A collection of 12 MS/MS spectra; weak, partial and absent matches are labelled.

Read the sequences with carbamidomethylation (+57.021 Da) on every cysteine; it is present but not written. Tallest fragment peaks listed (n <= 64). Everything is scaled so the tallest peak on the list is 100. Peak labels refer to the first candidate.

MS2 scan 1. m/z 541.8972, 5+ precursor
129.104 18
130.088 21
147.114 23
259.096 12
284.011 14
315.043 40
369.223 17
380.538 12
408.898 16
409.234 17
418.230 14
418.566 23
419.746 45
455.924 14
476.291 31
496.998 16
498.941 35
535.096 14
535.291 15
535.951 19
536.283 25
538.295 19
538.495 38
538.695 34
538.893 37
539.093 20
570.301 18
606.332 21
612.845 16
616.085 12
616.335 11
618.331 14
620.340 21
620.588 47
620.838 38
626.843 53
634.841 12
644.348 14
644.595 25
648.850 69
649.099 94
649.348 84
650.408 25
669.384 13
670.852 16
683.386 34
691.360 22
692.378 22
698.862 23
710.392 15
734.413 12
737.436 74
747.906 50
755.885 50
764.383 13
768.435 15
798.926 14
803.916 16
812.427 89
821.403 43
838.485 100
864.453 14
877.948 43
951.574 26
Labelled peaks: 129.10 (y1-H2O), 130.09 (y1-NH3), 147.11 (y1), 259.10 (EE internal), 369.22 (y6(2+)), 380.54 (b9(3+)), 418.23 (b10(3+)), 419.75 (y7(2+)), 455.92 (b11(3+)), 476.29 (y8(2+)), 498.94 (b12(3+)), 538.30 (precursor-H2O(5+)), 538.50 (precursor-NH3(5+)), 538.70 (precursor-NH3(5+) iso1), 538.89 (precursor-NH3(5+) iso2), 539.09 (precursor-NH3(5+) iso3), 570.30 (b9(2+)), 606.33 (y10(2+)), 618.33 (b10-NH3(2+)), 626.84 (b10(2+)), 650.41 (y5), 670.85 (y11(2+)), 683.39 (b11(2+)), 737.44 (y6), 747.91 (b12(2+)), 803.92 (b13-NH3(2+)), 812.43 (b13(2+)), 838.49 (y7), 877.95 (b14(2+)), 951.57 (y8)
Sequences that fit:
1. INHRGNYRQLLEEMLTSYRLAK | 0.90
Source protein: Protein phosphatase 1B (PPM1B, O75688); Position in protein: 401-422; Residues the ladder does not order: I1-Q9, Y18-A21

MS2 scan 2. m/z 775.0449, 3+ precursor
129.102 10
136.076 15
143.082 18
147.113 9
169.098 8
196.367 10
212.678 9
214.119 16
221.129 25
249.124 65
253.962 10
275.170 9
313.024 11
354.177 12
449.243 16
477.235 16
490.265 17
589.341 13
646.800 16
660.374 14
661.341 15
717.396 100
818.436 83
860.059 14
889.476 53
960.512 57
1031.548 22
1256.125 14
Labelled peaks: 143.08 (AA internal), 214.12 (AAA internal), 221.13 (a2), 249.12 (b2), 449.24 (a4), 477.24 (b4), 490.27 (y4), 589.34 (y5), 660.37 (y6), 717.40 (y7), 818.44 (y8), 889.48 (y9), 960.51 (y10), 1031.55 (y11)
Sequences that fit:
1. TFVEVDEN(deam)GTQAAAATGAVVSER | 0.45
2. TFVEVDENGTQAAAATGAVVSER picked at isotope +1 | 0.40
3. TFVEVDENGTQ(deam)AAAATGAVVSER | 0.05
Source protein: Serpin B12 (SERPINB12, Q96P63); Position in protein: 348-370

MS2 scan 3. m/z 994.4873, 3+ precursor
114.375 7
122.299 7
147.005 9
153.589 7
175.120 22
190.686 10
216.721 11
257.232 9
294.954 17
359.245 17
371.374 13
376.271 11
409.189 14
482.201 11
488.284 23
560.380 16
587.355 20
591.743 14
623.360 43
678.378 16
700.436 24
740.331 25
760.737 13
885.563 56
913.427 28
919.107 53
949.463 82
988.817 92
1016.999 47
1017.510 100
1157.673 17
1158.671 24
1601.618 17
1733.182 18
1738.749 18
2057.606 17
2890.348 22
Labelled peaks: 175.12 (y1), 359.25 (y3), 488.28 (y4), 587.36 (y5), 678.38 (y13-H2O(2+)), 700.44 (y6), 740.33 (b14(2+)), 885.56 (y8), 949.46 (b8), 988.82 (precursor-NH3(3+)), 1017.00 (y20(2+)), 1157.67 (y11), 1158.67 (y11 iso1)
Sequences that fit:
1. LNPHRESDGASDEAEESGSQGKLVEALR | 0.90
Source protein: Protein phosphatase 1B (PPM1B, O75688); Position in protein: 370-397; Residues the ladder does not order: L1-D8, G9-A14, E15-S17, G18-Q20, G21-K22, A26-L27

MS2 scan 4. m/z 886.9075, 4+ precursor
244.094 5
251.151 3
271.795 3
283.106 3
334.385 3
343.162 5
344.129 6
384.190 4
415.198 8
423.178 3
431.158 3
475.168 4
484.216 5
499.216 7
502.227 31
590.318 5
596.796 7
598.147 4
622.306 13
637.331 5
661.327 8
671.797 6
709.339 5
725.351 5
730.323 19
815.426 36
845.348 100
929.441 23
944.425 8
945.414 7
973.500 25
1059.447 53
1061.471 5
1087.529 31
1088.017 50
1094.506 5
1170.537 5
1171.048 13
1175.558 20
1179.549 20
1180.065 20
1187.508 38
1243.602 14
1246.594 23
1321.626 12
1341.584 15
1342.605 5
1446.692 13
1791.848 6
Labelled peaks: 244.09 (DQ internal), 343.16 (VDQ internal), 344.13 (PMD internal), 384.19 (PSAQ internal), 415.20 (b3), 423.18 (b7(2+)), 484.22 (b4-H2O), 499.22 (PSAQD internal), 502.23 (b4), 590.32 (y5), 725.35 (y21(3+)), 730.32 (b6), 815.43 (y7), 845.35 (b7), 944.43 (b8), 973.50 (y9), 1059.45 (b9), 1087.53 (y21(2+)), 1170.54 (y23-H2O(2+)), 1171.05 (y23-NH3(2+)), 1175.56 (y11), 1179.55 (y23(2+)), 1187.51 (b10), 1243.60 (y24(2+)), 1246.59 (y12), 1446.69 (y14)
Sequences that fit:
1. REESPMDVDQPSPSAQDTQSIASDGTPQGEKEK | 0.90
Source protein: E3 ubiquitin-protein ligase HUWE1 (HUWE1, Q7Z6Z7); Position in protein: 3805-3837; Residues the ladder does not order: R1-E3, P5-M6, P11-S12, P13-Q19, S20-I21, S23-D24, G25-T26, P27-Q28, G29-K33

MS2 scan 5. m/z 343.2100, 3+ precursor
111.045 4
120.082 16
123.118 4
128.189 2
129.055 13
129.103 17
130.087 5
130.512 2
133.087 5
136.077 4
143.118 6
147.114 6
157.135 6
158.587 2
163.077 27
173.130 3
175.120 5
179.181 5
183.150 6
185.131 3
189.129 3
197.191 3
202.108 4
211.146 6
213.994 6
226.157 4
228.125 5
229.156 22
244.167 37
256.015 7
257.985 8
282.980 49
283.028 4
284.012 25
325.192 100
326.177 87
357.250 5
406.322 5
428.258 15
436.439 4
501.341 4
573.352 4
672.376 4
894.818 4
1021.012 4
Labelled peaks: 129.10 (a1), 130.09 (y1-NH3), 147.11 (y1), 226.16 (y2-H2O), 244.17 (y2)
Sequences that fit:
1. (carb)-IAKVETVPK | 0.45

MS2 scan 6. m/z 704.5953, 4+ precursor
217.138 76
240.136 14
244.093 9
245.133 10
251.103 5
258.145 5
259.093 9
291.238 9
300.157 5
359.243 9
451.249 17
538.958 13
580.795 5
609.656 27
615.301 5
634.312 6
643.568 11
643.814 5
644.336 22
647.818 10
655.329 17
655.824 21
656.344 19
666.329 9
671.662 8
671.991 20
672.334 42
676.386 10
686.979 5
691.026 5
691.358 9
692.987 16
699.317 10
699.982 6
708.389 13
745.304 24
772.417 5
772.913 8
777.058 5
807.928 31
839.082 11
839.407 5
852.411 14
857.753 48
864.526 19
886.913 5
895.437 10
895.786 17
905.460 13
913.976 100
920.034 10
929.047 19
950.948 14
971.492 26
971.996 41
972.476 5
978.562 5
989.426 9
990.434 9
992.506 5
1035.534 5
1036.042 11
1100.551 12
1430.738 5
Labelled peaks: 217.14 (a2), 240.14 (EK-H2O internal), 244.09 (GGE internal), 245.13 (b2), 258.15 (EK internal), 259.09 (EE internal), 300.16 (y5-NH3(2+)), 359.24 (y3), 451.25 (y7(2+)), 538.96 (y13(3+)), 609.66 (y15(3+)), 643.57 (y22(4+)), 643.81 (y22(4+) iso1), 644.34 (y10(2+)), 708.39 (y11(2+)), 772.42 (y12(2+)), 772.91 (y12(2+) iso1), 807.93 (y13(2+)), 857.75 (y22(3+)), 895.44 (y23(3+)), 905.46 (y15-NH3(2+)), 913.98 (y15(2+)), 971.49 (y16(2+)), 972.00 (y16(2+) iso1), 989.43 (b9), 990.43 (b9 iso1), 1035.53 (y17(2+)), 1036.04 (y17(2+) iso1)
Sequences that fit:
1. MLGGEEEKDPDAQKKEEERQEALR | 0.90
Source protein: Complexin-2 (CPLX2, Q6PUV4); Position in protein: 19-42; Residues the ladder does not order: G3-E7, P10-D11, K15-E17, E18-E21, A22-R24

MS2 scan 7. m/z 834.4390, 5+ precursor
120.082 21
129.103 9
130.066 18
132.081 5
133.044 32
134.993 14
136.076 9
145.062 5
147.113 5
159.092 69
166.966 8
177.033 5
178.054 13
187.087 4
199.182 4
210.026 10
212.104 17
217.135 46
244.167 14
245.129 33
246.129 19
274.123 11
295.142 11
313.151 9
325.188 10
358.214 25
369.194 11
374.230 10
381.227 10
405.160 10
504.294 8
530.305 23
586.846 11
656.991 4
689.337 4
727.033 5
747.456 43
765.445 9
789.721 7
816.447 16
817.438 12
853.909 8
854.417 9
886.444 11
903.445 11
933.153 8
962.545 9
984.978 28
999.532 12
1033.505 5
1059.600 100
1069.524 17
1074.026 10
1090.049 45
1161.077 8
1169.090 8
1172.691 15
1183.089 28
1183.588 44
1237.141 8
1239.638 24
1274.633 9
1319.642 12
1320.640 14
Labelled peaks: 120.08 (imm. F), 129.10 (y1-H2O), 133.04 (a1), 136.08 (imm. Y), 147.11 (y1), 159.09 (imm. W), 217.14 (PF-CO internal), 244.17 (y2), 245.13 (PF internal), 246.13 (a2), 274.12 (b2), 295.14 (PSQ-H2O internal), 313.15 (PSQ internal), 358.21 (PFI internal), 374.23 (y7(2+)), 381.23 (y3), 405.16 (CPF internal), 504.29 (PGLVH internal), 530.31 (y10(2+)), 586.85 (y11(2+)), 656.99 (b16(3+)), 689.34 (b17(3+)), 727.03 (b18(3+)), 747.46 (y7), 765.45 (y14(2+)), 853.91 (b14(2+)), 854.42 (b14(2+) iso1), 903.45 (b15(2+)), 962.55 (y9), 984.98 (b16(2+)), 1033.51 (b17(2+)), 1059.60 (y10), 1090.05 (b18(2+)), 1172.69 (y11), 1183.09 (b19(2+)), 1183.59 (b19(2+) iso1), 1239.64 (b20(2+)), 1319.64 (b21(2+))
Sequences that fit:
1. CLQQALHTFQNDIHVYPIWLCPFILPSQPGLVHPK picked at isotope +1 | 0.90
Source protein: Delta(24)-sterol reductase (DHCR24, Q15392); Position in protein: 393-427; Residues the ladder does not order: C1-L2, Q3-H14, P22-I24, S27-Q28, P29-V32

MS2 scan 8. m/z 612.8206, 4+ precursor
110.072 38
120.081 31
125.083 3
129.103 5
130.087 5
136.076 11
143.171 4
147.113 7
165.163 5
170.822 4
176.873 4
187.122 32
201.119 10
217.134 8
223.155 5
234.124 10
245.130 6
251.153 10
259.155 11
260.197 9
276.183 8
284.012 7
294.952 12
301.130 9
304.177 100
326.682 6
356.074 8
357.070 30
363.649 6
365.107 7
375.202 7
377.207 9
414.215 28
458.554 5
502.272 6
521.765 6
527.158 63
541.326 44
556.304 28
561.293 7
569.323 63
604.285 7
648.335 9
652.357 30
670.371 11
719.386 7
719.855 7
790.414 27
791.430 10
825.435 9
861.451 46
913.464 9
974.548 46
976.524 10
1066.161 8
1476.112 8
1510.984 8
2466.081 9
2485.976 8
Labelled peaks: 110.07 (imm. H), 120.08 (imm. F), 129.10 (y1-H2O), 130.09 (y1-NH3), 136.08 (imm. Y), 147.11 (y1), 201.12 (b3(2+)), 217.13 (FP-CO internal), 223.16 (HL-CO internal), 245.13 (FP internal), 251.15 (HL internal), 260.20 (y2), 276.18 (a2), 301.13 (YH internal), 304.18 (b2), 326.68 (b6-H2O(2+)), 375.20 (NFL internal), 414.22 (LYH internal), 502.27 (y4-NH3), 521.77 (b9-H2O(2+)), 541.33 (a5), 556.30 (y10(2+)), 569.32 (b5), 648.34 (y5), 652.36 (b6-H2O), 670.37 (b6), 719.39 (y6), 790.41 (y7), 861.45 (y8), 913.46 (b8), 974.55 (y9)
Sequences that fit:
1. RFPPATENFLYHLAAAEQMLK picked at isotope +1 | 0.90
Residues the ladder does not order: R1-F2, P4-A5, E7-N8, F9-Y11, E17-M19

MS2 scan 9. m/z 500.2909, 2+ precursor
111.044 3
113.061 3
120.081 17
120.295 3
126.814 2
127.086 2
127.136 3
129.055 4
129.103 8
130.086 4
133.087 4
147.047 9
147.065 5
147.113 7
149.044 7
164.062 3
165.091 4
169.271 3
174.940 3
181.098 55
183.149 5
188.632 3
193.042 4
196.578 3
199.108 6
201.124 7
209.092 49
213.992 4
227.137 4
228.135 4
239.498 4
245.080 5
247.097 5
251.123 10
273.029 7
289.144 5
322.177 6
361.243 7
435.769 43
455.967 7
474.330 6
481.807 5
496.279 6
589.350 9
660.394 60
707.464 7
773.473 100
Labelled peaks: 129.10 (y1-H2O), 130.09 (y1-NH3), 147.11 (y1), 199.11 (a2), 209.09 (b2-H2O), 322.18 (b3-H2O), 361.24 (y3), 435.77 (y8(2+)), 474.33 (y4), 589.35 (y5), 660.39 (y6), 773.47 (y7)
Sequences that fit:
1. (ac)-SPLADLTLK | 0.99
Source protein: FGGY carbohydrate kinase domain-containing protein (FGGY, Q96C11); Position in protein: 397-405; Residues the ladder does not order: T7-L8

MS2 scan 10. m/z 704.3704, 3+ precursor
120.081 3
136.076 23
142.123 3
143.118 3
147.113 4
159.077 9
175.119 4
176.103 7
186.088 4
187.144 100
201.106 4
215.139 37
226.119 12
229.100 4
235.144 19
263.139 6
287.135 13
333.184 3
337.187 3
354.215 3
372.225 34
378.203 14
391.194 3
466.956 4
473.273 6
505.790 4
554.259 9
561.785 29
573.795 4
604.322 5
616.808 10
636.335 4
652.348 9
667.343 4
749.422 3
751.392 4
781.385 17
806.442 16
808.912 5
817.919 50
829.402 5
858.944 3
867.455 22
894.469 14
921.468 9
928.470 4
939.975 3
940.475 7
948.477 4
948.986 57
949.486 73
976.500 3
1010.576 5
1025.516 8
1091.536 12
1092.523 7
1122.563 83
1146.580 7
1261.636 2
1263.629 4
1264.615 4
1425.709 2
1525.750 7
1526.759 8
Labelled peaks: 120.08 (imm. F), 136.08 (imm. Y), 147.11 (y1), 186.09 (AN internal), 187.14 (a2), 215.14 (b2), 226.12 (PQ internal), 235.14 (YV-CO internal), 263.14 (YV internal), 354.22 (y3-H2O), 372.23 (y3), 378.20 (b3), 473.27 (y4), 573.80 (y10(2+)), 636.34 (y5), 749.42 (y6), 806.44 (y7), 808.91 (y14-H2O(2+)), 817.92 (y14(2+)), 858.94 (y15-NH3(2+)), 867.46 (y15(2+)), 921.47 (y8), 939.98 (y16-H2O(2+)), 940.48 (y16-NH3(2+)), 948.99 (y16(2+)), 949.49 (y16(2+) iso1), 1146.58 (y10)
Sequences that fit:
1. TIYVANRFPQN(deam)GLYTPQK | 0.99
Source protein: Phospholipid-transporting ATPase IF (ATP11B, Q9Y2G3); Position in protein: 21-38; Residues the ladder does not order: T1-I2, A5-F8, P9-Q10, P16-Q17

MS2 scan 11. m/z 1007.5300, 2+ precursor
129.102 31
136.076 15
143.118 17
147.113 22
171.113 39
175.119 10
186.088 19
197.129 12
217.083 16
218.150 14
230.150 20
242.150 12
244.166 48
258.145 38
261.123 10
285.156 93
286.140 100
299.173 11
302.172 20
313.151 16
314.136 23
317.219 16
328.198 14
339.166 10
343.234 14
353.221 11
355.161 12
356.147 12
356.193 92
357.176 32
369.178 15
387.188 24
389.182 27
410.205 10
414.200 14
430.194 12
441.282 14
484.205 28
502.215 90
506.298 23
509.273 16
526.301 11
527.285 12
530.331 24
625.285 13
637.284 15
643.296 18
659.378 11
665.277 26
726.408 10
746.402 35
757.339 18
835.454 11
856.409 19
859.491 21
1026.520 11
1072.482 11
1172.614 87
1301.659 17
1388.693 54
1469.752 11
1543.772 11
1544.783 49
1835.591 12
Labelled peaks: 129.10 (y1-H2O), 143.12 (a2), 147.11 (y1), 171.11 (b2), 186.09 (NA internal), 217.08 (SE internal), 218.15 (y2), 242.15 (AIG internal), 285.16 (b3), 299.17 (NAI internal), 314.14 (SEP internal), 317.22 (y3), 328.20 (a4), 339.17 (b4-NH3), 356.19 (b4), 430.19 (SENV internal), 509.27 (b6-NH3), 526.30 (b6), 530.33 (y5), 643.30 (PSEISE internal), 659.38 (y6), 746.40 (y7), 859.49 (y8), 1172.61 (y11), 1301.66 (y12), 1388.69 (y13), 1469.75 (y14-H2O), 1544.78 (y15)
Sequences that fit:
1. AVNAIGVSEPSEISENVVAK picked at isotope +1 | 0.90
Source protein: Titin (TTN, Q8WZ42); Position in protein: 15289-15308; Residues the ladder does not order: A1-V2, P10-E12, N16-V17

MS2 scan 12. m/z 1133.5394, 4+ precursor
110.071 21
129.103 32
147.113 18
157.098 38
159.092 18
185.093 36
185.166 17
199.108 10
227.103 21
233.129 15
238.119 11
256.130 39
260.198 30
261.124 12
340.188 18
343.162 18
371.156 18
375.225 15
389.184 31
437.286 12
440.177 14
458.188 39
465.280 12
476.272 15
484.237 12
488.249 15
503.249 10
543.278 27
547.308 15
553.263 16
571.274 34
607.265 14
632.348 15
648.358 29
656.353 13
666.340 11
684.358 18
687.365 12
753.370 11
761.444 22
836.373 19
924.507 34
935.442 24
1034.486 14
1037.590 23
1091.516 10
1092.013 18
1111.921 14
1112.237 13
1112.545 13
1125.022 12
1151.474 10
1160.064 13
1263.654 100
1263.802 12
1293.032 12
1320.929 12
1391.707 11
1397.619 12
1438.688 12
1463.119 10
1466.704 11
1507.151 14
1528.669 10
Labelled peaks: 110.07 (imm. H), 129.10 (y1-H2O), 147.11 (y1), 157.10 (a2), 185.09 (b2), 199.11 (PE-CO internal), 227.10 (PE internal), 238.12 (b3-H2O), 256.13 (b3), 260.20 (y2), 340.19 (PEI internal), 343.16 (b4), 371.16 (PASD internal), 375.23 (y3), 440.18 (b5-H2O), 458.19 (b5), 476.27 (y4), 503.25 (PEIY internal), 543.28 (a6), 547.31 (y5), 553.26 (b6-H2O), 571.27 (b6), 632.35 (y11(2+)), 648.36 (y6), 684.36 (b7), 687.37 (y12-H2O(2+)), 761.44 (y7), 924.51 (y8), 1037.59 (y9), 1160.06 (y20(2+))
Sequences that fit:
1. SPASDLLSFDSNKIESEEVYHGTMEEDKQPEIYLTATDLK picked at isotope +1 | 0.40
2. SPASDLLSFDSN(deam)KIESEEVYHGTMEEDKQPEIYLTATDLK | 0.40
3. SPASDLLSFDSNKIESEEVYHGTMEEDKQ(deam)PEIYLTATDLK | 0.10
Source protein: Interphotoreceptor matrix proteoglycan 1 (IMPG1, Q17R60); Position in protein: 317-356

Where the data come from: Sample organism: Homo sapiens. Protein cleavage by trypsin. For these spectra the fragmentation method was HCD.